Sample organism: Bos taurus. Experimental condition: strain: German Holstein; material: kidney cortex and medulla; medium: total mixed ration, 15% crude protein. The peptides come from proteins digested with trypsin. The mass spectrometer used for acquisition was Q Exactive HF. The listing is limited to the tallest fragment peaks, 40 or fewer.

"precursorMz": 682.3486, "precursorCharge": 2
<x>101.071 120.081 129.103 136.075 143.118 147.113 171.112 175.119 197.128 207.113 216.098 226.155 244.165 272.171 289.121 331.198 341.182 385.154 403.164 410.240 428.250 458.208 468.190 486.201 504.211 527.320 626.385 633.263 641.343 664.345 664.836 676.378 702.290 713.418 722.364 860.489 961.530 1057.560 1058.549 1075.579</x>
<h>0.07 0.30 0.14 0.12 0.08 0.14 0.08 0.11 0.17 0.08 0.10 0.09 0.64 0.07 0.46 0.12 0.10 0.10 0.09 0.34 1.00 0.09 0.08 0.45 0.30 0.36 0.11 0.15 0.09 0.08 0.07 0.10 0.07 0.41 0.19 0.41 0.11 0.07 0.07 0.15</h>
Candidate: [Formyl]-IM[Oxidation]NTFSVVPSPK [0.90]
Mods: formylation on the N-terminus and oxidation on M2 | Chemical formula: C61H98N14O19S | Precursor error: -2.0 ppm | Matched intensity: 79% | Measured neutral mass: 1362.683 Da | Order not fixed by the main ion series: I1-M2
Identified fragments: 428.250 is y4 | 244.165 is y2 | 289.121 is b2 | 486.201 is b4-H2O | 860.489 is y8 | 713.418 is y7 | 527.320 is y5 | 410.240 is y4-H2O | 504.211 is b4 | 120.081 is imm. F | 197.128 is VP internal | 1075.579 is y10 | 129.103 is y1-H2O | 147.113 is y1 | 331.198 is y3 | 961.530 is y9 | 626.385 is y6 | 216.098 is NT internal | 385.154 is b3-H2O | 403.164 is b3 | 226.155 is y2-H2O | 1058.549 is y10-NH3 | 1057.560 is y10-H2O